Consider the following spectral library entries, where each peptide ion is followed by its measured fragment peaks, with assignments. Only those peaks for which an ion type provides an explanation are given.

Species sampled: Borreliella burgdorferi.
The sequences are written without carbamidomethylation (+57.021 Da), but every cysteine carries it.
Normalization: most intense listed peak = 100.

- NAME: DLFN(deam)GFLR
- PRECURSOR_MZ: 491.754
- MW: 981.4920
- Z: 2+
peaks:
(86.0967, 22%) = imm. L/I
(88.0397, 2%) = a1
(112.0872, 2%) = imm. R-17
(120.0810, 62%) = imm. F
(158.0927, 1%) = y1-17
(175.1193, 11%) = y1
(201.1237, 100%) = a2
(229.1187, 19%) = b2
(263.1029, 2%) = int. FN(deam)
(271.1772, 2%) = y2-17
(288.2032, 1%) = y2
(320.1246, 4%) = int. FN(deam)G
(377.6989, 3%) = y6^2
(435.2740, 2%) = y3
(475.2672, 2%) = y4-17
(590.2955, 6%) = y5-17
(607.3209, 74%) = y5
(737.3649, 4%) = y6-17
(754.3890, 68%) = y6
ID confidence: 99%

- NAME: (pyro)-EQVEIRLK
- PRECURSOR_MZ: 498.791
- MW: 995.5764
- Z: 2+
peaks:
(84.0447, 6%) = a1
(84.0811, 23%) = imm. K-17
(86.0967, 60%) = imm. L/I
(101.0713, 2%) = imm. Q
(101.1077, 1%) = imm. K
(102.0553, 4%) = imm. E
(129.1027, 34%) = y1-18
(130.0867, 45%) = y1-17
(147.1133, 65%) = y1
(201.1240, 2%) = int. VE-28
(212.1036, 44%) = a2
(215.1397, 2%) = int. EI-28
(229.1191, 7%) = int. VE
(240.0987, 44%) = b2
(242.1871, 2%) = y2-18
(243.1347, 2%) = int. EI
(260.1978, 12%) = y2
(311.1728, 2%) = a3
(322.1410, 2%) = b3-17
(324.1931, 2%) = int. VEI-18
(339.1677, 22%) = b3
(342.2038, 5%) = int. VEI
(369.1971, 1%) = b6^2
(381.2151, 2%) = int. EIR-18
(399.2255, 5%) = int. EIR
(416.2885, 18%) = y3
(440.2160, 9%) = a4
(450.2002, 5%) = b4-18
(451.1848, 3%) = b4-17
(468.2107, 100%) = b4
(489.7867, 11%) = parent-18^2
(512.3105, 1%) = int. EIRL
(529.3732, 10%) = y4
(553.3006, 16%) = a5
(563.2847, 8%) = b5-18
(581.2951, 73%) = b5
(640.4056, 4%) = y5-18
(658.4161, 13%) = y5
(709.3908, 3%) = a6
(719.3753, 5%) = b6-18
(737.3857, 83%) = b6
(757.4851, 19%) = y6
(822.4753, 5%) = a7
(850.4708, 7%) = b7
(868.5109, 2%) = y7-17
ID confidence: 90%

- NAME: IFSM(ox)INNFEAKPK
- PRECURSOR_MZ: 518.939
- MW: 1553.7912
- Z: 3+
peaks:
(102.0550, 10%) = imm. E
(120.0808, 100%) = imm. F
(129.1023, 94%) = y1-18
(130.0863, 15%) = y1-17
(147.1128, 28%) = y1
(200.1394, 11%) = int. AK
(226.1551, 12%) = y2-18
(229.0930, 6%) = int. NN
(233.1650, 52%) = a2
(235.0748, 33%) = int. SM(ox)
(235.1078, 6%) = int. FS
(244.1658, 71%) = y2
(261.1596, 18%) = b2
(262.1188, 4%) = int. NF
(348.1580, 11%) = int. SM(ox)I
(348.1927, 4%) = b3
(364.1328, 7%) = int. FSM(ox)-18
(372.2607, 13%) = y3
(382.1436, 9%) = int. FSM(ox)
(391.1617, 6%) = int. NFE
(403.2043, 6%) = y10^3
(443.2985, 22%) = y4
(462.2005, 7%) = int. SM(ox)IN
(477.2158, 7%) = b4-18
(495.2271, 9%) = b4
(505.2066, 5%) = int. NNFE
(554.3301, 10%) = y5-18
(572.3416, 36%) = y5
(604.3124, 5%) = y10^2
(615.8291, 19%) = y11-64^2
(647.8273, 15%) = y11^2
(648.3301, 16%) = y11^2 M+1
(689.3620, 10%) = y12-64^2
(704.3419, 5%) = b6-18
(719.4099, 19%) = y6
(721.3653, 17%) = y12^2
(816.4279, 5%) = y7-17
(819.3784, 5%) = b7-17
(833.4527, 18%) = y7
(836.3981, 6%) = b7
(930.4703, 16%) = y8-17
(947.4949, 34%) = y8
(1043.5531, 11%) = y9-17
(1060.5784, 30%) = y9
ID confidence: 99%

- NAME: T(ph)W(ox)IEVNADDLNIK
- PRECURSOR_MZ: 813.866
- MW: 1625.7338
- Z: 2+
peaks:
(102.0550, 13%) = imm. E
(129.1023, 86%) = y1-18
(130.0865, 24%) = y1-17
(147.1130, 35%) = y1
(159.0918, 93%) = imm. W
(260.1969, 16%) = y2
(343.1618, 15%) = int. EVN
(357.2142, 17%) = y3-17
(374.2408, 37%) = y3
(416.1418, 11%) = int. NADD
(487.3253, 25%) = y4
(602.3513, 21%) = y5
(627.3164, 24%) = b5-98
(717.3793, 16%) = y6
(788.4160, 28%) = y7
(885.4343, 14%) = y8-17
(902.4589, 72%) = y8
(1001.5283, 70%) = y9
(1112.5582, 17%) = y10-18
(1130.5680, 100%) = y10
(1243.6532, 61%) = y11
ID confidence: 90%